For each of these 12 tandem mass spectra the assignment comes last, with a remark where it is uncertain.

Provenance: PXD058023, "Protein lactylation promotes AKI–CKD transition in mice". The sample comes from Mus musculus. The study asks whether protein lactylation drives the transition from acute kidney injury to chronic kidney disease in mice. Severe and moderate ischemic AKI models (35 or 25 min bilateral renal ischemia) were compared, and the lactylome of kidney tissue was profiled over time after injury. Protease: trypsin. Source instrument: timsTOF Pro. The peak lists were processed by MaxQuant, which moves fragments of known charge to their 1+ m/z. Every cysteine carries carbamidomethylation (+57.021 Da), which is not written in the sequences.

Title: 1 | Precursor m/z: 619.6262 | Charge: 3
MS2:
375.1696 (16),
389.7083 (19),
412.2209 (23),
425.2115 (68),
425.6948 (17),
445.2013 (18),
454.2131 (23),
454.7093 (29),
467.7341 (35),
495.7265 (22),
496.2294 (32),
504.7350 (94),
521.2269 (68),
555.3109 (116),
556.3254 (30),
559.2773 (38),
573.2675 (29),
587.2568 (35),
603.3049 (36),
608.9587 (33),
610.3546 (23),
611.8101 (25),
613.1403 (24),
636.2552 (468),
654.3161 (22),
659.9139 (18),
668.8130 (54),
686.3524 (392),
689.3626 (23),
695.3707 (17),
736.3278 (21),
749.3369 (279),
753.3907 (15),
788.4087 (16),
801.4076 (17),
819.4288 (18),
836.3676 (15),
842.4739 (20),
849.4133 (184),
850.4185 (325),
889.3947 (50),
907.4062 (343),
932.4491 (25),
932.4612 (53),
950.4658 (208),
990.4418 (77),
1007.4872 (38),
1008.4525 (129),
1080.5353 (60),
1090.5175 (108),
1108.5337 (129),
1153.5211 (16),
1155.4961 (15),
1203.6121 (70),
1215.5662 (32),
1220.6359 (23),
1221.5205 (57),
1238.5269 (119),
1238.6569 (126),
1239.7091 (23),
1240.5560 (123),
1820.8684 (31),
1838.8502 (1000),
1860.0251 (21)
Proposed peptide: unidentified

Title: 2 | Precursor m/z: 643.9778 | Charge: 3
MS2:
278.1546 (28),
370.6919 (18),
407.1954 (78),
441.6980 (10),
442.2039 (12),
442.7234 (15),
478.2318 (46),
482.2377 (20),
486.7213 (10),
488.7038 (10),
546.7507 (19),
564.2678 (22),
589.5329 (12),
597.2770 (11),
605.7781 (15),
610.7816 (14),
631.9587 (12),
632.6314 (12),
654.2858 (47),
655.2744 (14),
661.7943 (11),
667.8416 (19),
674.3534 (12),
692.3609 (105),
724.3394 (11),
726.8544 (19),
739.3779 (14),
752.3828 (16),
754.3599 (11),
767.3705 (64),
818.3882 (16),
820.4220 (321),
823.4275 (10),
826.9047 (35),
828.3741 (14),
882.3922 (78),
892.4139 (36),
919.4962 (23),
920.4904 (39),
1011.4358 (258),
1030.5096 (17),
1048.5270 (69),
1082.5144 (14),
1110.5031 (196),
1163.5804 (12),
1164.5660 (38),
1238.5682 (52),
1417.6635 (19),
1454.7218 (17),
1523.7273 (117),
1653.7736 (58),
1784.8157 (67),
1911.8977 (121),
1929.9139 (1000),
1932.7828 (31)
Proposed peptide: GHSLSDGLDEVQK(+86.04)AEMK
Conf.: 90%
Assigned peaks:
- precursor, 1929.9139
- y6, 820.4220
- b10, 1011.4358
- b11, 1110.5031
- b14, 1523.7273
- y5, 692.3609
- b9, 882.3922
- y3, 407.1954
- y8, 1048.5270
- b8, 767.3705
- b12, 1238.5682
- b7, 654.2858
- y4, 478.2318
- b16++, 892.4139
- b15++, 826.9047
- y2, 278.1546
- y7, 919.4962
- b5, 482.2377
- b13++, 726.8544
- b11-H2O++, 546.7507
- y8-H2O, 1030.5096
- b15-NH3++, 818.3882
- a8, 739.3779
- b12-H2O++, 610.7816
- a11, 1082.5144
- y5-H2O, 674.3534
- y9, 1163.5804
- b9++, 441.6980

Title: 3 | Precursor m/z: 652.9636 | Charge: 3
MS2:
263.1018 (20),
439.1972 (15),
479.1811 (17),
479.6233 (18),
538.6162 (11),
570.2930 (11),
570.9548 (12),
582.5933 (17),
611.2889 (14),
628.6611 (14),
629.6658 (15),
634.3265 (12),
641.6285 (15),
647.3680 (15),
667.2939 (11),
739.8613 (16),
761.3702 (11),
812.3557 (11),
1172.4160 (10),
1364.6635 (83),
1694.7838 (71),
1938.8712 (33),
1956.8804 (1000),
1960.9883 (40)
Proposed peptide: FDDTNPEK(+86.04)EKEDFEK
Conf.: 20%
Close rivals: FDDTNPEKEK(+86.04)EDFEK (prob. 20%)
Assigned peaks (top candidate):
- precursor, 1956.8804
- y10, 1364.6635
- y13, 1694.7838
- b2, 263.1018
- b4, 479.1811
- y11++, 739.8613
- y5, 667.2939

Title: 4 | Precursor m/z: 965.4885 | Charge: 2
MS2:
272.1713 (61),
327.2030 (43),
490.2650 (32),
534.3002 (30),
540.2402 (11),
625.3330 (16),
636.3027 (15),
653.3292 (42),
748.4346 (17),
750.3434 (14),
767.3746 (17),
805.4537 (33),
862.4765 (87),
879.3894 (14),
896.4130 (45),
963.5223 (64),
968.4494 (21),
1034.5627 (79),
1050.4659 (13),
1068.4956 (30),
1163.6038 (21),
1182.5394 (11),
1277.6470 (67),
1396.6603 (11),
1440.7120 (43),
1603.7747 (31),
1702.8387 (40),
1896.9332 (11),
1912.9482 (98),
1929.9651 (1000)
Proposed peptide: INVYYNEATGGK(+86.04)YVPR
Conf.: 90%
Assigned peaks:
- precursor, 1929.9651
- y7, 862.4765
- y9, 1034.5627
- y11, 1277.6470
- y8, 963.5223
- y2, 272.1713
- b7, 896.4130
- y12, 1440.7120
- b3, 327.2030
- b5, 653.3292
- y14, 1702.8387
- y6, 805.4537
- b4, 490.2650
- y13, 1603.7747
- y4, 534.3002
- b9, 1068.4956
- y10, 1163.6038
- y5, 748.4346
- b6, 767.3746
- a5, 625.3330
- b5-NH3, 636.3027
- b7-NH3, 879.3894
- b6-NH3, 750.3434
- b12, 1396.6603
- b11, 1182.5394
- int. NVYY, 540.2402

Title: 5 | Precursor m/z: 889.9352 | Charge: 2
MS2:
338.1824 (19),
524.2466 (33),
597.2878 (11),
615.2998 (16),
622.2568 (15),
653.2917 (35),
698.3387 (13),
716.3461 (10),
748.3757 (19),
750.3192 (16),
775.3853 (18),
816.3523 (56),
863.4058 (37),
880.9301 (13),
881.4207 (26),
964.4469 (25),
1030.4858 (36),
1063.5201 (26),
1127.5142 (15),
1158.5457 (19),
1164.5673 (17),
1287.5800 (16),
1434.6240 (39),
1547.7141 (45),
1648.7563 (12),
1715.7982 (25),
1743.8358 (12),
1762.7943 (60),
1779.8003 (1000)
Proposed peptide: ETGVDLTK(+72.02)DNM(+15.99)ALQR
Conf.: 40%
Assigned peaks:
- y7, 863.4058
- precursor-NH3++, 881.4207
- y8, 1063.5201
- y6, 748.3757
- y9, 1164.5673
- b6, 615.2998
- b10-H2O, 1127.5142
- precursor-H2O++, 880.9301
- b7-H2O, 698.3387
- b6-H2O, 597.2878
- b7, 716.3461

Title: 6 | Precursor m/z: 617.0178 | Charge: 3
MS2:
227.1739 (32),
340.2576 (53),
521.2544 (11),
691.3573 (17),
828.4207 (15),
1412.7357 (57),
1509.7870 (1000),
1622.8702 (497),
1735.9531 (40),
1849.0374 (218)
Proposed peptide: LLLPGELAK(+86.04)HAVSEGTK
Conf.: 40%
Assigned peaks:
- y14, 1509.7870
- y15, 1622.8702
- precursor, 1849.0374
- y13, 1412.7357
- b3, 340.2576
- y16, 1735.9531
- b2, 227.1739
- y7, 691.3573
- y8, 828.4207
- y5, 521.2544

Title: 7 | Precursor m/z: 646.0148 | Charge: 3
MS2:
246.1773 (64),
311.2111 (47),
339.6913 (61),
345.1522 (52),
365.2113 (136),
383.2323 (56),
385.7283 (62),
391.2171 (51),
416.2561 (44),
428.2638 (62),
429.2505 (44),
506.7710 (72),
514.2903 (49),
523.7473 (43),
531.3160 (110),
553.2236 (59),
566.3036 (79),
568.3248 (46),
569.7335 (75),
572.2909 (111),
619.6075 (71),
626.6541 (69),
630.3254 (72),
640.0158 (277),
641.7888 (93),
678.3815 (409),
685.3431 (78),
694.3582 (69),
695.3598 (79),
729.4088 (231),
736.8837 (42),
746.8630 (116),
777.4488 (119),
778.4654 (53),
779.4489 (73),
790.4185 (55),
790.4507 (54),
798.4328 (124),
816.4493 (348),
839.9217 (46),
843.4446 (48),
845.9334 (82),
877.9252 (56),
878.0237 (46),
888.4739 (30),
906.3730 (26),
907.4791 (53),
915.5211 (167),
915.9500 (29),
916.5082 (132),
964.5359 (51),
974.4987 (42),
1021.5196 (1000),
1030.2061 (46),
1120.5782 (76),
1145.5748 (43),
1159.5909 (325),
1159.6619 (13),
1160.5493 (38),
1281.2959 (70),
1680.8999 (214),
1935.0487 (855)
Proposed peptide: KIDASK(+86.04)SVDEVFGEVVK
Conf.: 85%
Assigned peaks:
- y9, 1021.5196
- y6, 678.3815
- b7, 816.4493
- b10, 1159.5909
- precursor-H2O+++, 640.0158
- b6, 729.4088
- b8, 915.5211
- b6++, 365.2113
- b7-H2O, 798.4328
- y7, 777.4488
- y5, 531.3160
- b15++, 845.9334
- y10, 1120.5782
- b9-H2O++, 506.7710
- b12-H2O++, 694.3582
- y2, 246.1773
- y6++, 339.6913
- y14++, 790.4185
- y5-NH3, 514.2903
- y8-H2O, 888.4739

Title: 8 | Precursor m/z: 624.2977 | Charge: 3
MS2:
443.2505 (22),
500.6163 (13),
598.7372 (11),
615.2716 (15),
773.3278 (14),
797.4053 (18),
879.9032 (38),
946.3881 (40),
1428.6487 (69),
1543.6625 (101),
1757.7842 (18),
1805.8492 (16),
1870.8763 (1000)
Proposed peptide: IK(+86.04)DPDAAKPEDWDER
Conf.: 40%
Assigned peaks:
- precursor, 1870.8763
- y13, 1543.6625
- y12, 1428.6487
- y7, 946.3881
- b3, 443.2505
- y14, 1757.7842
- b7, 797.4053

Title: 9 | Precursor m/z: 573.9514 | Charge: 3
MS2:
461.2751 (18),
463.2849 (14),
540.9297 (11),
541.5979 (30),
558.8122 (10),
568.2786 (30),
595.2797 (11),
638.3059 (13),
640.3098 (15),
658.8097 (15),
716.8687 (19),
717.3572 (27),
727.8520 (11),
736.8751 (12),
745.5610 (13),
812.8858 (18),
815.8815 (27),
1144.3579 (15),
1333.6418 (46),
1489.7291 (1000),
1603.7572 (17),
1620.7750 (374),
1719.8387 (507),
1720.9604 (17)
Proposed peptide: VMGVNHEK(+86.04)YDNSLK
Conf.: 40%
Assigned peaks:
- y12, 1489.7291
- precursor, 1719.8387
- y13, 1620.7750
- y10, 1333.6418
- precursor-NH3+++, 568.2786
- y11++, 716.8687
- y4, 461.2751
- y13-NH3, 1603.7572
- y10-NH3++, 658.8097
- b6, 638.3059
- y13+++, 540.9297

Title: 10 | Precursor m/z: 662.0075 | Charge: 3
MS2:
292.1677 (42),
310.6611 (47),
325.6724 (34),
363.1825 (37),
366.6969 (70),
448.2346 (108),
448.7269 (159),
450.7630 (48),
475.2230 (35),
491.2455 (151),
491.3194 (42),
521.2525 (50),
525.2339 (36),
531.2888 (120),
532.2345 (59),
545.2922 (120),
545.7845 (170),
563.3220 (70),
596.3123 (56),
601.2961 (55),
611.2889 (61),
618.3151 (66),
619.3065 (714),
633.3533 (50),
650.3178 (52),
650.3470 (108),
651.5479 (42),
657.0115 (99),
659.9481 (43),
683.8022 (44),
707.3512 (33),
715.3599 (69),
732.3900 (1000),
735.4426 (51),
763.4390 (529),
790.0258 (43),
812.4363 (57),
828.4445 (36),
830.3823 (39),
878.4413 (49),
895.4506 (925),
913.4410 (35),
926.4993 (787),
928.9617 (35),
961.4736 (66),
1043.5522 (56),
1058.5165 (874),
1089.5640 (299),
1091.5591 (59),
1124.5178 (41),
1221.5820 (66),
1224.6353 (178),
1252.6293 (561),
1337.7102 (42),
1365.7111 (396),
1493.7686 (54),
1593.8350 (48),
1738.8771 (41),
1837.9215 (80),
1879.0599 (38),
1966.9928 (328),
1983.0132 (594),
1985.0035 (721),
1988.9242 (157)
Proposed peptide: KYGK(+86.04)SLYYYIQQDTK
Conf.: 80%
Close rivals: K(+86.04)YGKSLYYYIQQDTK (prob. 5%)
Assigned peaks (top candidate):
- y6, 732.3900
- y7, 895.4506
- y8, 1058.5165
- b7, 926.4993
- y5, 619.3065
- b9, 1252.6293
- b6, 763.4390
- b10, 1365.7111
- b8, 1089.5640
- a9, 1224.6353
- y4, 491.2455
- b8++, 545.2922
- b5, 650.3470
- y7++, 448.2346
- b14, 1837.9215
- y6++, 366.6969
- b4, 563.3220
- y6-NH3, 715.3599
- y9, 1221.5820
- b9-NH3++, 618.3151
- y9++, 611.2889
- y5-H2O, 601.2961
- b11, 1493.7686
- a6, 735.4426
- y8-NH3++, 521.2525
- y7-NH3, 878.4413
- a10, 1337.7102
- b2, 292.1677
- y3, 363.1825

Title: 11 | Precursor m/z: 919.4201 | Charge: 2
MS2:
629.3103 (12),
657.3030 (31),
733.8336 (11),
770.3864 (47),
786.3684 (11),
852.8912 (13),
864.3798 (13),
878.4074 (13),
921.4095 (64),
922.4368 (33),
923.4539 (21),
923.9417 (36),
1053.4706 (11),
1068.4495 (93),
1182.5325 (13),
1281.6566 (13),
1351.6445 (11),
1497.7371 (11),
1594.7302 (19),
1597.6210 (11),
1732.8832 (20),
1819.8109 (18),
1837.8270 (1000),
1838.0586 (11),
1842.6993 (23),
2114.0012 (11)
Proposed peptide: GWDQGLLGM(+15.99)CEGEK(+86.04)R
Conf.: 35%
Assigned peaks:
- precursor, 1837.8270
- y8, 1068.4495
- b7, 770.3864
- b6, 657.3030
- y13, 1594.7302
- a6, 629.3103
- y11, 1351.6445

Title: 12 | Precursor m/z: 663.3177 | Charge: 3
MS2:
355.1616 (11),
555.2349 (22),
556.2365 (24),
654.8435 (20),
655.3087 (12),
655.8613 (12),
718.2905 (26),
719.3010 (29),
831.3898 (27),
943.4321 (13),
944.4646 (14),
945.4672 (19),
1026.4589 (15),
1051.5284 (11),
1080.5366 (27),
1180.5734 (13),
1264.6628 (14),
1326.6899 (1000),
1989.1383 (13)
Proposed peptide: EQGK(+86.04)EVGETLLYYGCR
Conf.: 30%
Assigned peaks:
- y6, 831.3898
- y5, 718.2905
- y4, 555.2349
- b9-H2O, 1026.4589
- y7, 944.4646
- b8, 943.4321